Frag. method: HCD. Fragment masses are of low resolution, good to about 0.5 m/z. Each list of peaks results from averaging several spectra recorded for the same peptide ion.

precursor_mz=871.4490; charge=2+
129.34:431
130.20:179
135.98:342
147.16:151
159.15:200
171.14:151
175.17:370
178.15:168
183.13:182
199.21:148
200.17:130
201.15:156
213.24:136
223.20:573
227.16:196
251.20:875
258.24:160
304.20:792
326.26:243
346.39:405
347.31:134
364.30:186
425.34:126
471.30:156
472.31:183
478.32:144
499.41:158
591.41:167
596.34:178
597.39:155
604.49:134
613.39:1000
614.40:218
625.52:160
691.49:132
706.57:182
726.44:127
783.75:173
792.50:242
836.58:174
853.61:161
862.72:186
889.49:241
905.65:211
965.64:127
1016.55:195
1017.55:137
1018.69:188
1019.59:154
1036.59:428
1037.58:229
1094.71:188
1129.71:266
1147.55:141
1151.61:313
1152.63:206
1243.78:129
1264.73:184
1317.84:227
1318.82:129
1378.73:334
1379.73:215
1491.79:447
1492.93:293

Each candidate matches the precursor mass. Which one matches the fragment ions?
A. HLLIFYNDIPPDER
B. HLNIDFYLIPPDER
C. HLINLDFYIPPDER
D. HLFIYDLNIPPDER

C - HLINLDFYIPPDER.

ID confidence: 0.99
Fragment annotation: Y immonium at 135.98; y1 at 175.17; a2 at 223.20; b2 at 251.20; y2 at 304.20; b3-H2O at 346.39; b3 at 364.30; b4 at 478.32; b5 at 591.41; y5-NH3 at 596.34; y5 at 613.39; y5+i at 614.40; b6 at 706.57; y6 at 726.44; b7-NH3 at 836.58; b7 at 853.61; parent-H2O^2 at 862.72; y7 at 889.49; b8 at 1016.55; b8+i at 1017.55; y8 at 1036.59; y8+i at 1037.58; b9 at 1129.71; y9 at 1151.61; y9+i at 1152.63; y10 at 1264.73; y11 at 1378.73; y11+i at 1379.73; y12 at 1491.79; y12+i at 1492.93